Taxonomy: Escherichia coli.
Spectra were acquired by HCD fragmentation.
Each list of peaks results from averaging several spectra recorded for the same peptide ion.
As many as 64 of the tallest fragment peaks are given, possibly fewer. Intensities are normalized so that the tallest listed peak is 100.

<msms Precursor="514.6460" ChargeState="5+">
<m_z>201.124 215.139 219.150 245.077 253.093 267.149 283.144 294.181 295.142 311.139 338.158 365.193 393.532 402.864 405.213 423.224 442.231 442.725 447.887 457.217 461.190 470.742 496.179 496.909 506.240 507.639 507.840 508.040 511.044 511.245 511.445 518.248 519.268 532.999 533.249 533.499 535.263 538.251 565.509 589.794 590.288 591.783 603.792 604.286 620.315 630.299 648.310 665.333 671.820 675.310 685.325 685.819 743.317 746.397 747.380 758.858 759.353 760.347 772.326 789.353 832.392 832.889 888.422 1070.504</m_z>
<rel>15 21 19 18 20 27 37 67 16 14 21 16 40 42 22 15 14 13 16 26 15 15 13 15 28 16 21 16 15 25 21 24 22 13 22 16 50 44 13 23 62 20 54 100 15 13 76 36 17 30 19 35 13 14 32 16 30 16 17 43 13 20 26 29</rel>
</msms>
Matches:
1. QPRPGEVHGEHYFFVNHDEFK (90%)
Molecular formula: C118H161N33O33 | Theoretical neutral mass: 2568.1935 Da | Bond coverage: 9 of 20 | From protein: Guanylate kinase (gmk, P60546) | Location: 43-63 | Organism: Escherichia coli
Fragment matches: 294.181 (y2 +FK), 423.224 (y3 +E), 538.251 (y4 +D), 675.310 (y5 +H), 338.158 (y5++), 789.353 (y6 +N), 888.422 (y7 +V), 518.248 (y8++ +F), 591.783 (y9++ +F), 665.333 (b6), 759.353 (b19+++), 405.213 (y3-H2O), 772.326 (y6-NH3), 365.193 (b3-NH3), 519.268 (b5-NH3), 648.310 (b6-NH3), 746.397 (b7-H2O), 747.380 (b7-NH3), 442.231 (b8-H2O++), 442.725 (b8-NH3++), 470.742 (b9-H2O++), 1070.504 (b10-NH3), 535.263 (b10-H2O++), 603.792 (b11-H2O++), 604.286 (b11-NH3++), 685.325 (b12-H2O++), 685.819 (b12-NH3++), 758.858 (b13-H2O++), 832.392 (b14-H2O++), 832.889 (b14-NH3++), 511.044 (precursor-H2O^5), 511.245 (precursor-NH3^5), 245.077 (internal-DE), 253.093 (internal-HD), 267.149 (internal-FF-CO), 283.144 (internal-YF-CO), 295.142 (internal-FF), 311.139 (internal-YF), 461.190 (internal-HGEH), 496.179 (internal-NHDE), 511.445 (precursor-NH3^5 isotope)